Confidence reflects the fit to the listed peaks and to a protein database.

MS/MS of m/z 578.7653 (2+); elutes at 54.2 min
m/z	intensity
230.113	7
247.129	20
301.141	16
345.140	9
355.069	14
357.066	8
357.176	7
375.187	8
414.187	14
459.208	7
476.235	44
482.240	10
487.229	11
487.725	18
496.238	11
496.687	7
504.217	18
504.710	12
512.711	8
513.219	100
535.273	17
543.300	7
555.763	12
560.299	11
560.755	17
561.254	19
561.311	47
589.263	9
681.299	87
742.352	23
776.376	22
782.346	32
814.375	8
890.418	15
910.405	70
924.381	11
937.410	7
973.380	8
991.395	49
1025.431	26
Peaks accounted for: y2 +DL at 247.129 | y3 +Q at 375.187 | y4 +T at 476.235 | b5 at 681.299 | b6 +T at 782.346 | b7 +Q at 910.405 | b8 +D at 1025.431 | b8(2+) at 513.219 | y3-18 at 357.176 | y4-17 at 459.208 | b8-18(2+) at 504.217 | b8-17(2+) at 504.710 | int TQ at 230.113 | int TQD at 345.140
Suggested sequence: WHEDITQDL
Confidence: near certain
Calculated mass: 1155.5197 Da
Precursor error: -3.1 ppm
Explained intensity: 53%
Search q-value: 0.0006
Source protein: Histone acetyltransferase p300 (EP300, Q09472)
Species: Homo sapiens
Observed mass: 1155.516 Da
Stretches of unproven order: W1-I5

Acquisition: Sample origin: Homo sapiens. Recorded for this sample: material: CD34-enriched hematopoietic progenitor cells from mobilized blood; clinical group: benign (no hematological malignancy); extract: HLA class I peptides (W6/32 immunoaffinity); method: nano-LC-MS/MS, Orbitrap Fusion Lumos, CID, positive. Data were acquired on peptides that had not been treated with a protease. Fragmentation | CID.